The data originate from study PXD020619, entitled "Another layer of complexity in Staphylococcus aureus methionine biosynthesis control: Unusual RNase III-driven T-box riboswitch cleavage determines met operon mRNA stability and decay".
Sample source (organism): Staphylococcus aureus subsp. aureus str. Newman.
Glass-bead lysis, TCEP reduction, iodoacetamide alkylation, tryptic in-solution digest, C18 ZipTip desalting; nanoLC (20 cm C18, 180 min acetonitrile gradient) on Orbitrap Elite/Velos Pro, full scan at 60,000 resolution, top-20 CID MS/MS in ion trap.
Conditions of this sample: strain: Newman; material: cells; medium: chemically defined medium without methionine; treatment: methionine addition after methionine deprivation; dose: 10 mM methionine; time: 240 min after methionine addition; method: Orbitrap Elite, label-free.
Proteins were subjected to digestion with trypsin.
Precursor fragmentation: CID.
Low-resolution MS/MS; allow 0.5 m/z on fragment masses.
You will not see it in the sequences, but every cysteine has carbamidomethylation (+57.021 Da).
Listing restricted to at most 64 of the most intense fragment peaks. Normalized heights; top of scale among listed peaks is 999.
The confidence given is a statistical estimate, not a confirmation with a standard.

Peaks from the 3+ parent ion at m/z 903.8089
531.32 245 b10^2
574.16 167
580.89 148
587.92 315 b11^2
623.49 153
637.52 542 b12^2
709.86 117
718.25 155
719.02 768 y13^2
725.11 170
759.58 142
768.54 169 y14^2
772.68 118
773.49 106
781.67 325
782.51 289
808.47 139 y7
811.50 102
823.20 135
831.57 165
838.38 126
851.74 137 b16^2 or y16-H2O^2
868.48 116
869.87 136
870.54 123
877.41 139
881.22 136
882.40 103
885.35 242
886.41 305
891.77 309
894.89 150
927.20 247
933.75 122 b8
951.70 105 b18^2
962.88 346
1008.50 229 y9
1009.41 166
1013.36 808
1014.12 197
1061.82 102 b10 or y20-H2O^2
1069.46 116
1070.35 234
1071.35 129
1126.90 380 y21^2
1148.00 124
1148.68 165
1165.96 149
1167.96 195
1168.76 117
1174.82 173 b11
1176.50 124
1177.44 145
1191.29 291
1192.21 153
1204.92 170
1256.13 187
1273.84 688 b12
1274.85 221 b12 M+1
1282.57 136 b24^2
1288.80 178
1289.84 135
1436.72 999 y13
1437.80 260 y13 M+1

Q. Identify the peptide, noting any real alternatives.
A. NDKVIHLIGAIVPTTEVTDNAEMTK
Probability correct: 99%

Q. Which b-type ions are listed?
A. b8, b10, b11, b12, b18 and b24.

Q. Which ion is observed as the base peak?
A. m/z 1436.72 is due to y13, that is, the last 13 residues (PTTEVTDNAEMTK), charge 1+.